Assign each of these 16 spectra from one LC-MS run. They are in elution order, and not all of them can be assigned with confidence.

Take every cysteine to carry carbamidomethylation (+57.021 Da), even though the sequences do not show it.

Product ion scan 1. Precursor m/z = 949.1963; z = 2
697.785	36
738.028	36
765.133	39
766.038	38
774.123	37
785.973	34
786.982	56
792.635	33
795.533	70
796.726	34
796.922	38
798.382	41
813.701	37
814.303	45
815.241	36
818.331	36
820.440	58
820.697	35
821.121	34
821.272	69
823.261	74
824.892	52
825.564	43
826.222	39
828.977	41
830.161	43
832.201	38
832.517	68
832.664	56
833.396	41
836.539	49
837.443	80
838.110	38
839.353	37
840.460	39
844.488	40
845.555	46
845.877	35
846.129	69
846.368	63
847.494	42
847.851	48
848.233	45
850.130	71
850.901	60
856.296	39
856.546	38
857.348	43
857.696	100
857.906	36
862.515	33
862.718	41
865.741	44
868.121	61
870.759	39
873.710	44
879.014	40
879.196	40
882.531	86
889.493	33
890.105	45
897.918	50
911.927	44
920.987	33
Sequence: no peptide assigned

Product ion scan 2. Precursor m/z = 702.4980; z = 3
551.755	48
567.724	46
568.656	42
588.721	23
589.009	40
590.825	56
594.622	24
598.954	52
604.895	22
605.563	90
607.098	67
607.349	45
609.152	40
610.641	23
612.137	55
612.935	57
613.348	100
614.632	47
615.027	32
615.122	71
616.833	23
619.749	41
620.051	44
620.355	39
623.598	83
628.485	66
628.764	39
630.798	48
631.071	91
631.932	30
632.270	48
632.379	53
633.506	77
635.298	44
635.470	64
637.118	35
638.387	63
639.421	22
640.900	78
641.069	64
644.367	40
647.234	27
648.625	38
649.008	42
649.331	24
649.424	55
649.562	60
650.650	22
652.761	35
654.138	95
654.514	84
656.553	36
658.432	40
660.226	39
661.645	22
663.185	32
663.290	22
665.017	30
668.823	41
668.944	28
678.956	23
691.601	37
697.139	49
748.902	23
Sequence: no peptide assigned

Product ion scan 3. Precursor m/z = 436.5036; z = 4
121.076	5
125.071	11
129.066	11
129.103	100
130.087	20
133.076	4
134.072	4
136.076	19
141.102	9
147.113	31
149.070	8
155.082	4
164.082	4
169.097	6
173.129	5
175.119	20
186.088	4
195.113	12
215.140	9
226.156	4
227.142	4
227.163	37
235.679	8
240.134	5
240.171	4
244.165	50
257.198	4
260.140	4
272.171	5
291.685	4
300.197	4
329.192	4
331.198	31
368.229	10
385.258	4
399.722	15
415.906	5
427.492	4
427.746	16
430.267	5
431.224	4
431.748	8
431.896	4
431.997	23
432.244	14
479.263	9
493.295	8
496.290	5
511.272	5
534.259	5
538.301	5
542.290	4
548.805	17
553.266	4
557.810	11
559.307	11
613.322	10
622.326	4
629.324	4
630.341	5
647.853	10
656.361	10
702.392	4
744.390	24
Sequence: no reliable match

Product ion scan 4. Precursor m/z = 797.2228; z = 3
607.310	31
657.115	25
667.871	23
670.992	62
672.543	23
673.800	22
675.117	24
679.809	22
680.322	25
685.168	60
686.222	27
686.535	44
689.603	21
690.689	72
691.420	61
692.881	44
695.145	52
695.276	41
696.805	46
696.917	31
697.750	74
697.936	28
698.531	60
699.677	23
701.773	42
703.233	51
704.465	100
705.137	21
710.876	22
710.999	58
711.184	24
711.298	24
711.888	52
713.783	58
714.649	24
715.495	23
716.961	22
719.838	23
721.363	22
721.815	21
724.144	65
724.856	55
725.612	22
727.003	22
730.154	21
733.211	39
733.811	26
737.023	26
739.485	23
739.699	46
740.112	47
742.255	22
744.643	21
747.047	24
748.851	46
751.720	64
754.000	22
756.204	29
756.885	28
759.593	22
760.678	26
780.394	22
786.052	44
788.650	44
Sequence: unassigned

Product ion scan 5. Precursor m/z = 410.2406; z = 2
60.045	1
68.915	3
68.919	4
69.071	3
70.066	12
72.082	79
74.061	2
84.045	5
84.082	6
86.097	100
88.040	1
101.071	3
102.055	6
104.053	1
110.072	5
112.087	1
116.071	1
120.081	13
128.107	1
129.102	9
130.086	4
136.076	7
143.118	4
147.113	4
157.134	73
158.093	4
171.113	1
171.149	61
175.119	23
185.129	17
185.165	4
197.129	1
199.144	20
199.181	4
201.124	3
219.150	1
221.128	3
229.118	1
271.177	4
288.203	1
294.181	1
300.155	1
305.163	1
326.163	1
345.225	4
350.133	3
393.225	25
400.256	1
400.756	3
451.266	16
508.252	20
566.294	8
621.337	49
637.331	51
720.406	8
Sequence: no confident match

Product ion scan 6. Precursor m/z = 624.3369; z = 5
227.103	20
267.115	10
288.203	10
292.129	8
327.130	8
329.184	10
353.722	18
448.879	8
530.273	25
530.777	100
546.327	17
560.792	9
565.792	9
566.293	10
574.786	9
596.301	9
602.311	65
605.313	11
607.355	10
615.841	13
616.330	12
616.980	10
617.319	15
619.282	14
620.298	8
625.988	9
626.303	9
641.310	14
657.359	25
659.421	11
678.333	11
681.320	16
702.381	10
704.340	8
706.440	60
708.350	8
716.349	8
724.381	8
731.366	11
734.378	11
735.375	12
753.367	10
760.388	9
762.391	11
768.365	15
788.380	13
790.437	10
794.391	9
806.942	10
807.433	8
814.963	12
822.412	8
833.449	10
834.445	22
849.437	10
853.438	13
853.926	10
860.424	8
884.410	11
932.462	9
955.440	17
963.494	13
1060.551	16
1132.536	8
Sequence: not identified

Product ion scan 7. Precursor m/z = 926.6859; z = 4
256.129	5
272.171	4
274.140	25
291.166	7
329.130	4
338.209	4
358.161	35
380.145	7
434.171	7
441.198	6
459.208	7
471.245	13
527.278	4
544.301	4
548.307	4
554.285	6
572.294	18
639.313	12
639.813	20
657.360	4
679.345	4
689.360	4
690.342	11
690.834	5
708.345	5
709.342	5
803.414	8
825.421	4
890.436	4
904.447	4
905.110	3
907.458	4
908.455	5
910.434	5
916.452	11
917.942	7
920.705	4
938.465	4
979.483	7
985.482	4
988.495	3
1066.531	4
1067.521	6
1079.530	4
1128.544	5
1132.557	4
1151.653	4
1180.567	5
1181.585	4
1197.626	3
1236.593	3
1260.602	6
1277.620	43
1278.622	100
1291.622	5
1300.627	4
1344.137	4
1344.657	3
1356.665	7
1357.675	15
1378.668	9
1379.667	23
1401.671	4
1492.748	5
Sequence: none found

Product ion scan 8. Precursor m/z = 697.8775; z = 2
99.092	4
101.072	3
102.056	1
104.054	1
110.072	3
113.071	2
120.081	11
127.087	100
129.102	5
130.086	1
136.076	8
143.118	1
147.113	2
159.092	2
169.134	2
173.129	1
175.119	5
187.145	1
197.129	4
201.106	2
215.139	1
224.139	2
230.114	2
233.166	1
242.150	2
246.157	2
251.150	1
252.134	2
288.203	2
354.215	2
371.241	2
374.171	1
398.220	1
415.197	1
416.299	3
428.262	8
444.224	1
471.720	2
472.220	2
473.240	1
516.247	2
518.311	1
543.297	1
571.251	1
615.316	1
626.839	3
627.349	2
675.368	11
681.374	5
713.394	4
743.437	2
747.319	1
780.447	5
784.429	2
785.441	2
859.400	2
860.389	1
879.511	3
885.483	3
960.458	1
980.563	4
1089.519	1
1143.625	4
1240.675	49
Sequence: none found

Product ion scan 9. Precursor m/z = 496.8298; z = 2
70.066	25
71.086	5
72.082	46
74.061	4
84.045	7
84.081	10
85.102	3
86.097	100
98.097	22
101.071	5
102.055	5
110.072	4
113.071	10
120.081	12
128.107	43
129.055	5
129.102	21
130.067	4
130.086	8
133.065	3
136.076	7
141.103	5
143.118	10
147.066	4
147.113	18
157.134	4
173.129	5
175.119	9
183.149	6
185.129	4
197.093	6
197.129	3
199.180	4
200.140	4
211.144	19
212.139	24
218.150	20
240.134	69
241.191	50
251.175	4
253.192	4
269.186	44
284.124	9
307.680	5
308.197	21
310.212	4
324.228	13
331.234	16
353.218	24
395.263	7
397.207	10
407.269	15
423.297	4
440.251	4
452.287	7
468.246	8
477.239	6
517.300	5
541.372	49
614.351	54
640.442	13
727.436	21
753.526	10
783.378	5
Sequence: none found

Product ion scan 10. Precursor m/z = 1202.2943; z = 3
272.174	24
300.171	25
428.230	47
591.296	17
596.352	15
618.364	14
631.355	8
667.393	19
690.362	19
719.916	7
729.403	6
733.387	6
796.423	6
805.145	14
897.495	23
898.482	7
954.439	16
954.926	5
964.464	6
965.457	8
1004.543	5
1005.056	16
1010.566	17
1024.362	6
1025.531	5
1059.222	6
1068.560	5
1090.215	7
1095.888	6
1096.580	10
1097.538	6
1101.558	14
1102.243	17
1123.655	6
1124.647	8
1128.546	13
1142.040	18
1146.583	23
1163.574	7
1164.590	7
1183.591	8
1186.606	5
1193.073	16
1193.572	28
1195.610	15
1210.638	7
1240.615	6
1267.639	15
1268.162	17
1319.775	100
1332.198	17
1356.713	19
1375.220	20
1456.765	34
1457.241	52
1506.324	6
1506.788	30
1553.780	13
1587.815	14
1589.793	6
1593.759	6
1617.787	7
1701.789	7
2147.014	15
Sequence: unidentified

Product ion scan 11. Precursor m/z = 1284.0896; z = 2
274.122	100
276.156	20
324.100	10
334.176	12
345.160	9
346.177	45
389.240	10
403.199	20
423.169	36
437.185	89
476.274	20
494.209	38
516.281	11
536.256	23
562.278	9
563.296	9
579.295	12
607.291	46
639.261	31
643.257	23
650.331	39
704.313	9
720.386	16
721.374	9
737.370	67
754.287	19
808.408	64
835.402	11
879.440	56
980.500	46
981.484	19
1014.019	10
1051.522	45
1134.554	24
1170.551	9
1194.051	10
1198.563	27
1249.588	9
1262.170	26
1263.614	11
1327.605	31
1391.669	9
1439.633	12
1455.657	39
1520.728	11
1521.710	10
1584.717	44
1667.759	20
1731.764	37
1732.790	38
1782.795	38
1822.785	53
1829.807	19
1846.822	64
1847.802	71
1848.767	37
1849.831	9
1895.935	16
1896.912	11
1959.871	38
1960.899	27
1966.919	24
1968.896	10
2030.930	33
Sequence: none found
Some peaks fit a peptide that may have been co-isolated: LCYVALDFEQEM(+15.99)ATAASSSSLEK (2+), giving 274.122 [b2], 276.156 [y2], 389.240 [y3], 437.185 [b3], 476.274 [y4], 536.256 [b4], 607.291 [b5], 650.331 [y6], 737.370 [y7], 808.408 [y8], 835.402 [b7], 879.440 [y9], 1051.522 [y11], 1198.563 [y12], 1327.605 [y13], 1455.657 [y14], 1731.764 [y16], 1829.807 [b16], 2030.930 [y19]

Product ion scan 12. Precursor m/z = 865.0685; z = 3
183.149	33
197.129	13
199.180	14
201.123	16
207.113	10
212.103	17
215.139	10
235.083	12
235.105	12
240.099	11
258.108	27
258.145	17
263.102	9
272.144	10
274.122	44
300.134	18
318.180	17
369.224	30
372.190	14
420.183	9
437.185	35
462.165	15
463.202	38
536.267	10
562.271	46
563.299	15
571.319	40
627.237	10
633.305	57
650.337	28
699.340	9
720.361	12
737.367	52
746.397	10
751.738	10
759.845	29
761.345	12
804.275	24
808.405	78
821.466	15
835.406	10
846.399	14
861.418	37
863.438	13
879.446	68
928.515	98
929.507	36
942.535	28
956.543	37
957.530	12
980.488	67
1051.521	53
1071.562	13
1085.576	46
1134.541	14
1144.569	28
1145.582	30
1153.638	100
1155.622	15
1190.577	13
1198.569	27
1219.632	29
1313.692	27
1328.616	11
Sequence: no confident match

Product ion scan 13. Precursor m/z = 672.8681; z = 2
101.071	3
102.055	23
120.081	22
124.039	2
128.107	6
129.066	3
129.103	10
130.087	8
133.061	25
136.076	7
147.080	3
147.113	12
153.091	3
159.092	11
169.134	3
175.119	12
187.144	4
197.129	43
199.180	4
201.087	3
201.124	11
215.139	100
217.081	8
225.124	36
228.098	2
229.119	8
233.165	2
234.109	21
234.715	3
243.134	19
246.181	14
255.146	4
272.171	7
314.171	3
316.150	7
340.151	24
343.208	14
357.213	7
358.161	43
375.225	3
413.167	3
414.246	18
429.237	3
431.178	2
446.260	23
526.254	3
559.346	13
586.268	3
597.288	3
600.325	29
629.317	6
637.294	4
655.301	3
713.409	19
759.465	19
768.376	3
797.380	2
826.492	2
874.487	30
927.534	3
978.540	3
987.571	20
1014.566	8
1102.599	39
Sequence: unassigned

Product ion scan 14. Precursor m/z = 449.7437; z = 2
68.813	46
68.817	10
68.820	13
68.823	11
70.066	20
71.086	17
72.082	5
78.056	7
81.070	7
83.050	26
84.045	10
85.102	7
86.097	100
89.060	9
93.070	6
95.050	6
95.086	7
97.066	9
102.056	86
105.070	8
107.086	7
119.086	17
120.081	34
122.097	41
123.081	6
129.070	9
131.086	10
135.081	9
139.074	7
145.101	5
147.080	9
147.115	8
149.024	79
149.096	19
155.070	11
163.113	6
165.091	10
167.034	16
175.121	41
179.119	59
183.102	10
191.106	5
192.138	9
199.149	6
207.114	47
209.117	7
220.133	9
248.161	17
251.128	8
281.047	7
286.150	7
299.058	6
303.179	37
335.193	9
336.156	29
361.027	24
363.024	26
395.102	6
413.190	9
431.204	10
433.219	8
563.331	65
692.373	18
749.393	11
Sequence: no reliable match

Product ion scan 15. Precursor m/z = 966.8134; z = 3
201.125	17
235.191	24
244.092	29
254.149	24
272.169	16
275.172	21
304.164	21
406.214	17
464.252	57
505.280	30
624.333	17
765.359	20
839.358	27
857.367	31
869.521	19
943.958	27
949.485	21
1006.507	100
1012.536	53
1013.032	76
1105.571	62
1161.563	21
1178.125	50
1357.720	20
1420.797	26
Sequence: SVADGQESTPPTPAPTSGIVGALMEVMQK
Probability: 90%
Source protein: Actin nucleation-promoting factor WASL (WASL, O00401)
Protein's organism: Homo sapiens
Interpreted peaks: 244.092 [internal ADG], 275.172 [y2], 406.214 [y3], 464.252 [internal PPTPA], 505.280 [y4], 765.359 [y6], 857.367 [b9-H2O], 949.485 [y8], 1006.507 [y9], 1012.536 [y20²⁺], 1013.032 [y20²⁺ 13C], 1105.571 [y10]

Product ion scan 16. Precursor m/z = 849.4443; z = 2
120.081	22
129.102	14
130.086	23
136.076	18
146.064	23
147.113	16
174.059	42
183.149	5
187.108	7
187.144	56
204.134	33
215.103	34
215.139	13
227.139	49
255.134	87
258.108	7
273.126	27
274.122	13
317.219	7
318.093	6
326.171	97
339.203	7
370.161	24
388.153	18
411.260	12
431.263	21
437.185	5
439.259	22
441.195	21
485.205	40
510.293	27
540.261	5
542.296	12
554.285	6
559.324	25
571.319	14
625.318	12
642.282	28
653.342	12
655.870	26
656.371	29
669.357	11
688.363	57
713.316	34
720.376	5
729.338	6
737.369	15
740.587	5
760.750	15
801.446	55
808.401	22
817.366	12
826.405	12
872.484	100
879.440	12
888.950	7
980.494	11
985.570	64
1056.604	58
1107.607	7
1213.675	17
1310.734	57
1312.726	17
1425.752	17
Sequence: unassigned

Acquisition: Organisms in this study: Homo sapiens and Mus musculus. PSD fractionation (sucrose/Triton/deoxycholate) or antibody immunoprecipitation from cortex lysate; SDS-PAGE, gel slices trypsin-digested, peptides extracted, stage-tip desalting; nanoLC (EASY-nLC1200) on Q Exactive Plus Orbitrap. Recorded for this sample: strain: hiPSC-derived induced neurons; material: induced neurons; time: 3 weeks; extract: postsynaptic density fraction. Digestion: trypsin. The experiment used HCD for fragmentation.